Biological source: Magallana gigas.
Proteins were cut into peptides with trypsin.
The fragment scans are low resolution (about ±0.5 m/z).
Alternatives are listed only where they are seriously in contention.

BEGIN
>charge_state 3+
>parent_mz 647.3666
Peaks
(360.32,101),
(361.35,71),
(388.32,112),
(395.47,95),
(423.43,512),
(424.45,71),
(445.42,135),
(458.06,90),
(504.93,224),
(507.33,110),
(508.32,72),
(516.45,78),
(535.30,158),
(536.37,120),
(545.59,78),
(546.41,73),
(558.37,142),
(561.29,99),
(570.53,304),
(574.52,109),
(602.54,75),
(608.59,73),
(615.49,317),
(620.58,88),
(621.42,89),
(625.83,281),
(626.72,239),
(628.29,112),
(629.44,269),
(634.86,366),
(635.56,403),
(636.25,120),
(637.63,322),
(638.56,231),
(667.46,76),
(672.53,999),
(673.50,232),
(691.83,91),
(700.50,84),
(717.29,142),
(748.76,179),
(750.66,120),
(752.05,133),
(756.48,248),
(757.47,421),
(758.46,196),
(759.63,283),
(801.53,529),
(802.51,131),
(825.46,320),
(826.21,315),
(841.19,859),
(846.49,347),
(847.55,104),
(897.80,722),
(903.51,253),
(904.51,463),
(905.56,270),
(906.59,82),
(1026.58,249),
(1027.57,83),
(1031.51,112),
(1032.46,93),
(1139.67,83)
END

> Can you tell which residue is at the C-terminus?
K (lysine).

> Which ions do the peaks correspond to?
m/z 445.42: y4
m/z 558.37: y5
m/z 615.49: y6
m/z 672.53: y7
m/z 801.53: y8
m/z 458.06: y9++
m/z 637.63: y14++
m/z 759.63: y16++
m/z 423.43: b4
m/z 667.46: b6
m/z 1026.58: b11
m/z 1139.67: b12
m/z 570.53: b12++
m/z 634.86: b13++
m/z 748.76: b16++
m/z 841.19: b18++
m/z 897.80: b19++
m/z 750.66: y16-H2O++
m/z 504.93: b11-H2O++
m/z 424.45: b4 M+1
m/z 673.50: y7 M+1
m/z 802.51: y8 M+1
m/z 1027.57: b11 M+1

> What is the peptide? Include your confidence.
* VPLIPFGSGTGLEGGINAIK, probability 0.99

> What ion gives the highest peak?
At m/z 672.53 the ion is y7, which denotes the last 7 residues (GGINAIK), charge 1+.

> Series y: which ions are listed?
y4, y5, y6, y7, y8, y9, y14 and y16.

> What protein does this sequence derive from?
D-lactate dehydrogenase (cytochrome) (A0A8W8JWI1), residues 98 to 117; number of other genes with the same peptide: 2.